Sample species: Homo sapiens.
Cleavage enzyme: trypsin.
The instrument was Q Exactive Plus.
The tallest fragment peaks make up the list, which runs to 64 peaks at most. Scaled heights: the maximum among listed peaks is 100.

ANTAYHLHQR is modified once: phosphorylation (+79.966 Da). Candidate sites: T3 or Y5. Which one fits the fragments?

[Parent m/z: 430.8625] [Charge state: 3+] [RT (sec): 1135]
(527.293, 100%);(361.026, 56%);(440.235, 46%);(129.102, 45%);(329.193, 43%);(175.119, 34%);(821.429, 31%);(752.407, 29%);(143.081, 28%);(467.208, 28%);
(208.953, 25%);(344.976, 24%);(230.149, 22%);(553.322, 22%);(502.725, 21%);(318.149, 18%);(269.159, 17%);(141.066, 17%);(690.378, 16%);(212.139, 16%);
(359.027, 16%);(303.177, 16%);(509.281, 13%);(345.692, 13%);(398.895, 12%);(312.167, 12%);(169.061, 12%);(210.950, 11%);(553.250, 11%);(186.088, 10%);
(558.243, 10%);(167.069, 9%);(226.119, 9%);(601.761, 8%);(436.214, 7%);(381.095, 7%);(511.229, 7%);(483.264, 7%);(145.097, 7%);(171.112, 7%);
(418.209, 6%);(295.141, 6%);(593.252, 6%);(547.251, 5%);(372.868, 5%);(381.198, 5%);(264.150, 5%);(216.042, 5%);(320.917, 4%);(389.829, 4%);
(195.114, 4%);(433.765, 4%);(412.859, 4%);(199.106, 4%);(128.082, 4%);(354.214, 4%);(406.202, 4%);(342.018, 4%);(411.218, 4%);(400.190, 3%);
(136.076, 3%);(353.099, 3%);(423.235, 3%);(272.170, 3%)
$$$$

Modified at Y5: ANTAY[Phospho]HLHQR. y6^2 at 467.208 and y7^2 at 502.725 can be explained by Y5 but not by T3.

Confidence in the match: 99%
Ions assigned:
ion	m/z
y1	175.12
y2	303.18
y3	440.24
y4	553.32
y5	690.38
y5^2	345.69
y6^2	467.21
y7^2	502.73
y8^2	553.25
b2	186.09
y9-NH3^2	601.76
b2-NH3	169.06
imm. Y	136.08
imm. Y(ph)	216.04